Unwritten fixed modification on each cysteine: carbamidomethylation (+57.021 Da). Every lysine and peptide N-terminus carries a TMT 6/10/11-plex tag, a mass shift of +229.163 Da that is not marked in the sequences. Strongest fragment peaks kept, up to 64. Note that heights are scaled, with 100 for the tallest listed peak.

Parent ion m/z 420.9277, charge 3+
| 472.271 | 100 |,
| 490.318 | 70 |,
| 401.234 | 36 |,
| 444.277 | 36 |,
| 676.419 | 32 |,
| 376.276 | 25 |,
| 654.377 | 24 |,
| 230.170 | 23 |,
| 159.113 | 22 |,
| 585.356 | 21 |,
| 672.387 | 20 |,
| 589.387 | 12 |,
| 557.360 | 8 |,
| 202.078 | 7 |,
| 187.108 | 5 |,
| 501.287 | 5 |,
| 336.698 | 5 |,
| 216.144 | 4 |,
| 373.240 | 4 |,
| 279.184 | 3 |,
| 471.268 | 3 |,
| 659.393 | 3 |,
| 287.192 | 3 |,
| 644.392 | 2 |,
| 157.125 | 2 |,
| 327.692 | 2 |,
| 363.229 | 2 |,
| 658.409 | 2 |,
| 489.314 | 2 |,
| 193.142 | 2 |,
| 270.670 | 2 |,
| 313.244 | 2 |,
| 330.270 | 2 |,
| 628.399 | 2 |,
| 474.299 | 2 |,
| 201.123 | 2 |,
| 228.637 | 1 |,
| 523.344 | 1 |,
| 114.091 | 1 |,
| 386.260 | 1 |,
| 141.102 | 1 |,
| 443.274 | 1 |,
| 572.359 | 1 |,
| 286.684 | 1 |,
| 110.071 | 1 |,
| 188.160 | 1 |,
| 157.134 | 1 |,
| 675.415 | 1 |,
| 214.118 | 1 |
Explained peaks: 159.11 internal SV-CO, 187.11 internal SV, 201.12 internal IS, 214.12 internal VN, 230.17 intact tag, 286.68 y3-NH3^2+, 287.19 b1, 373.24 a2, 376.28 y1, 401.23 b2, 444.28 a3, 472.27 b3, 490.32 y2, 557.36 a4, 572.36 y3-NH3, 585.36 b4, 589.39 y3, 644.39 a5, 654.38 b5-H2O, 658.41 y4-H2O, 659.39 y4-NH3, 672.39 b5, 676.42 y4
Leading candidate: GNAISVNK (confidence 0.99)
Monoisotopic mass: 1259.7603 Da | Precursor mass error: +0.7 ppm | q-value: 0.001 | Neutral mass: 1259.761 Da | Residues whose order the peaks leave open: none

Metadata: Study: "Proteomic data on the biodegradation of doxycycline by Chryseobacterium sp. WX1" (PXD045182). Organism of origin: Chryseobacterium sp. P567. Proteins were subjected to digestion with trypsin. The instrument in this experiment was Orbitrap Exploris 480; ions were fragmented by HCD.